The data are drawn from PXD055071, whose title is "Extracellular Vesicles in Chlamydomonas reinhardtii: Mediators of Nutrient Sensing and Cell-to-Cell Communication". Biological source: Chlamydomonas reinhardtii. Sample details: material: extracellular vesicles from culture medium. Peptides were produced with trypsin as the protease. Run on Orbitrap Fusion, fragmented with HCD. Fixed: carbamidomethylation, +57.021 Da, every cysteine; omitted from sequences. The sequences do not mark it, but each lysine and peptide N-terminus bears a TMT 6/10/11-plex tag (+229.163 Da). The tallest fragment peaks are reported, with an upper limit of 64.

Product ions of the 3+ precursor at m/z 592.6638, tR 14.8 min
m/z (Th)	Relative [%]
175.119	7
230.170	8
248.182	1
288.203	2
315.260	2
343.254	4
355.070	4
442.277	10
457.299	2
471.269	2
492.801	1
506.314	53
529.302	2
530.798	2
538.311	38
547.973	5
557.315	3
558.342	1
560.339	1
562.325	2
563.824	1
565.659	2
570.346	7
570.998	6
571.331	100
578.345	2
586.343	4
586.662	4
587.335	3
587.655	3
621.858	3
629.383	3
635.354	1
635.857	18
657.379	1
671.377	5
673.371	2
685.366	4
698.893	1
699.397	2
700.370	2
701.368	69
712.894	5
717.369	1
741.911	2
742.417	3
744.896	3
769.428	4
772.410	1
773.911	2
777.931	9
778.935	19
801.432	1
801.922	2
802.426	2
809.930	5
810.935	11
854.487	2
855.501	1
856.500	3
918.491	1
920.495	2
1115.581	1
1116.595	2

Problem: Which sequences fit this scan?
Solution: INEDPKDAM(ox)LR - 99%

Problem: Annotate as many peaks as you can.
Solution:
ion	m/z
y1+	175.12
y2+	288.20
y7++	538.31
y10++	717.37
b1+	343.25
b2+	457.30
b3+	586.34
b4+	701.37
b6++	578.35
b7++	635.86
b8++	671.38
b9++	744.90
b10++	801.43
y4-CH4SO+	442.28
y7-CH4SO++	506.31
y7-H2O++	529.30
y10-CH4SO++	685.37
a1+	315.26
a3+	558.34
a4+	673.37
precursor-CH4SO+++	571.33
precursor-H2O+++	586.66
internal DPK	570.35
whole tag	230.17

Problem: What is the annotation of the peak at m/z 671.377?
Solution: The ion at m/z 671.377 is b8++, corresponding to the first 8 residues (INEDPKDA), charge 2+.

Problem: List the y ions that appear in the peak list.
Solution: y1, y2, y7 and y10.

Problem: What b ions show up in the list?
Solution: b1, b2, b3, b4, b6, b7, b8, b9 and b10.